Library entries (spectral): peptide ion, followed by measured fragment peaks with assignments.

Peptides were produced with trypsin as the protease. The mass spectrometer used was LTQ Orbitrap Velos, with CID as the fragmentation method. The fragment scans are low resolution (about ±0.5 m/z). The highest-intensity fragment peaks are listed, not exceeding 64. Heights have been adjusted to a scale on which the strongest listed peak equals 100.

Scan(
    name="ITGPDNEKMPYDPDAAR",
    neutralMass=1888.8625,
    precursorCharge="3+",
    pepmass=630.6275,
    moz=[215.13, 265.25, 317.15, 376.24, 452.86, 453.86, 455.51, 456.28, 484.39, 500.37, 517.40, 518.50, 521.60, 528.24, 529.34, 530.39, 540.58, 553.54, 559.54, 574.50, 581.48, 582.44, 593.25, 596.50, 604.43, 610.15, 612.53, 613.38, 614.49, 615.54, 616.53, 619.05, 621.61, 622.41, 644.34, 645.43, 647.05, 672.60, 681.63, 682.42, 704.13, 709.61, 761.62, 788.08, 807.41, 810.14, 810.98, 837.53, 838.69, 839.47, 855.48, 880.11, 889.22, 889.95, 894.27, 895.05, 904.50, 905.51, 968.58, 969.56, 986.56, 987.61, 1033.59, 1147.59],
    h=[3, 3, 2, 4, 27, 3, 3, 3, 3, 2, 2, 3, 5, 2, 32, 9, 17, 5, 58, 6, 4, 8, 27, 3, 3, 5, 5, 7, 5, 4, 3, 4, 7, 4, 9, 3, 3, 3, 27, 6, 8, 3, 3, 2, 5, 17, 4, 2, 100, 27, 2, 3, 22, 7, 7, 3, 11, 5, 2, 2, 10, 4, 2, 3],
    ion=["b2", "", "y3", "", "y8^2", "", "", "", "b5", "", "", "y9^2", "", "", "y5", "y5 isotope", "y14^3", "", "y15^3", "", "", "y10^2", "y16^3", "", "", "", "", "", "", "", "", "", "", "", "y6", "y6 isotope", "y11^2", "", "b12^2", "", "y12^2", "", "y13^2", "", "y7", "y14^2", "", "", "y15^2", "", "b8", "", "y16^2", "", "", "", "y8", "y8 isotope", "", "", "b9", "b9 isotope", "", ""]
)
Confidence in the match: 99%